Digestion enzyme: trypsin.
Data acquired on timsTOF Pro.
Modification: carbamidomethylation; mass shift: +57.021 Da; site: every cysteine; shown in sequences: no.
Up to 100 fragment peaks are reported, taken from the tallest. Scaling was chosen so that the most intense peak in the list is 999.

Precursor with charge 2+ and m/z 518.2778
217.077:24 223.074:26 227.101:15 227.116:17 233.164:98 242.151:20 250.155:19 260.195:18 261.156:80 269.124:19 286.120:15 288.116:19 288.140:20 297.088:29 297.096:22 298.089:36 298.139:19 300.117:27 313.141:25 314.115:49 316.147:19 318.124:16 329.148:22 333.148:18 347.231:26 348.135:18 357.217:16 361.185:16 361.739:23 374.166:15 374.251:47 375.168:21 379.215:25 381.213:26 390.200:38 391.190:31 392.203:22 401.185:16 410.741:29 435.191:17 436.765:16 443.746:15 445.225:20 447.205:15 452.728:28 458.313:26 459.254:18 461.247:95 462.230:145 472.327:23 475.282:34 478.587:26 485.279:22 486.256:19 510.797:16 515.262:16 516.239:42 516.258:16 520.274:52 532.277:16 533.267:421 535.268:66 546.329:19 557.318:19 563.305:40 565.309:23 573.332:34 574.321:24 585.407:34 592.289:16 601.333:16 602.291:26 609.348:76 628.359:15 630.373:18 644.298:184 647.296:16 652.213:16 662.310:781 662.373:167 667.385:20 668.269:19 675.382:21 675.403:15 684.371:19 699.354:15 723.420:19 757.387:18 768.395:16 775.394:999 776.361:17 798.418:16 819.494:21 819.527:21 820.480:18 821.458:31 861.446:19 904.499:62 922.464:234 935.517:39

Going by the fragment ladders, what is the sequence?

Neutral mass 1034.541 Da (precursor m/z 518.2778, 2+).

y ladder, read from the C-terminal end, beginning with water plus a proton (19.018):
y ion 391.190: +372.172 = maybe W + W
y ion 462.230: +71.040 = A
y ion 533.267: +71.037 = A
y ion 662.310: +129.043 = E
y ion 775.394: +113.084 = L/I
y ion 922.464: +147.070 = F
Intact peptide (MH+) less the final y ion: 113.08 = L/I

b ions: N-terminus first, starting mass one proton (1.007):
b2 261.156: +260.149 = possibly F + L/I
b ion 574.321: +313.165 = a gap of unknown composition

What the steps support is LFLEAA<372.172>; they leave the rest open. Each L may be isoleucine.

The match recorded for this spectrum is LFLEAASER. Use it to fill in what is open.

SER weighs 372.176, for the gap of 372.172.
The peptide's calculated mass is 1034.540 Da.

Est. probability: 99%
Peak annotations: 391.19 = y3 | 462.23 = y4 | 533.27 = y5 | 662.31 = y6 | 775.39 = y7 | 922.46 = y8 | 261.16 = b2 | 574.32 = b5 | 374.17 = y3-17 | 515.26 = y5-18 | 516.24 = y5-17 | 644.30 = y6-18 | 757.39 = y7-18 | 452.73 = y8-18^2 | 485.28 = b4-18 | 233.16 = a2 | 546.33 = a5 | 288.12 = internal ASE | 390.20 = internal FLE